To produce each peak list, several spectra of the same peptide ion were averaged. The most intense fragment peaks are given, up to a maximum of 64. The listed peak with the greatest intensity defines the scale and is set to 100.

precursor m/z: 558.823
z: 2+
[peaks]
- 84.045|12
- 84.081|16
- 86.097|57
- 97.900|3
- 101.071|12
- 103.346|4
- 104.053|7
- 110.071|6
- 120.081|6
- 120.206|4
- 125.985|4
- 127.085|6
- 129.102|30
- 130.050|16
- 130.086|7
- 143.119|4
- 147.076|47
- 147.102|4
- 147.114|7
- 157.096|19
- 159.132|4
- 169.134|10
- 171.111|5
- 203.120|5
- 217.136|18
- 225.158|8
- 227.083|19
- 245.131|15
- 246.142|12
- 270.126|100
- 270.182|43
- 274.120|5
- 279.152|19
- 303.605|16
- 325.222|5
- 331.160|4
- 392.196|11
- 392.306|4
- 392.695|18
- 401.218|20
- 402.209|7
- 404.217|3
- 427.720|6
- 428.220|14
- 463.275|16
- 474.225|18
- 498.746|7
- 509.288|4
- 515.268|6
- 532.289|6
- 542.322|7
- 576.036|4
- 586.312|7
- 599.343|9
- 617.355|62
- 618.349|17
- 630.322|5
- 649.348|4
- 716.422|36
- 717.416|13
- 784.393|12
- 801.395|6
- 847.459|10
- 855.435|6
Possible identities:
- GVLMVGPPGTGK[Label:2H(4)]	fairly high
Chemical formula: C49H81[2H]4N13O14S
Matched intensity: 39%
Bond coverage: 5 of 11
Organism: Escherichia coli
Peak annotations: 86.097 = imm. L/I, 104.053 = imm. M, 129.102 = a2, 157.096 = b2, 270.182 = b3, 401.218 = b4, 463.275 = y5, 542.322 = y6-H2O, 599.343 = y7-H2O, 617.355 = y7, 618.349 = y7 isotope, 716.422 = y8, 717.416 = y8 isotope, 847.459 = y9

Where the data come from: Source organism: Escherichia coli. MS/MS fragmentation: HCD.